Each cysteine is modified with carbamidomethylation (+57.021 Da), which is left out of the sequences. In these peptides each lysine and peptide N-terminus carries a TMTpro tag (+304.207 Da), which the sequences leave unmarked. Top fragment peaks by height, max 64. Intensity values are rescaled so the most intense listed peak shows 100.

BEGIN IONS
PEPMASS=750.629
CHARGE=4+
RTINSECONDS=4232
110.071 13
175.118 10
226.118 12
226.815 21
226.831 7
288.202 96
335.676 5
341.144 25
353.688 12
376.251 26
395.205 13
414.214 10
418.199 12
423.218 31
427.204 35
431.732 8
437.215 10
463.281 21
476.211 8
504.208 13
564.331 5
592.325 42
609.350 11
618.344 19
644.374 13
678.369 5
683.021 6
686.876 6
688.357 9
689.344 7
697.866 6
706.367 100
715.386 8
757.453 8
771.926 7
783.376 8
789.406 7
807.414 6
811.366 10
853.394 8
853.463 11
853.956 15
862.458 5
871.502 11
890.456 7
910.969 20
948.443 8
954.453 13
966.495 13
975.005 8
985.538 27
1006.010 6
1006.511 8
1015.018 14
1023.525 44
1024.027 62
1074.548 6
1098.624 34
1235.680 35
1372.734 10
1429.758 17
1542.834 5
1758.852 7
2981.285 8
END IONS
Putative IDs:
#1 ASENM[Oxidation]TPQDYIGHHLNNLQLDLR, confident
Formula: C122[13C]7H204N36[15N]2O42S
Calculated monoisotopic mass: 2998.4892 Da
Intensity explained: 74%
Matched peaks: b4 (706.367), y2 (288.202), y17^2 isotope (1024.027), y17^2 (1023.525), b3 (592.325), y10 (1235.680), y9 (1098.624), y8 (985.538), b1 (376.251), internal PQD (341.144), b2 (463.281), y15^2 (910.969), y10^2 (618.344), y12 (1429.758), y17-NH3^2 (1015.018), b6 (954.453), y16-NH3^2 (966.495), y5 (644.374), internal PQDY (504.208), imm. H (110.071), internal PQ (226.118), y7 (871.502), y14^2 (853.463), y1 (175.118), y11 (1372.734), b4-H2O (688.357), y16^2 (975.005), y12^2 (715.386), b5 (853.394), y6 (757.453), y13^2 (771.926), b4-NH3 (689.344), b6-CH4SO (890.456), b5-CH4SO (789.406), y11^2 (686.876), a4 (678.369), a3 (564.331), y13 (1542.834)

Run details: Digested with trypsin. The spectra were recorded on Orbitrap Fusion Lumos.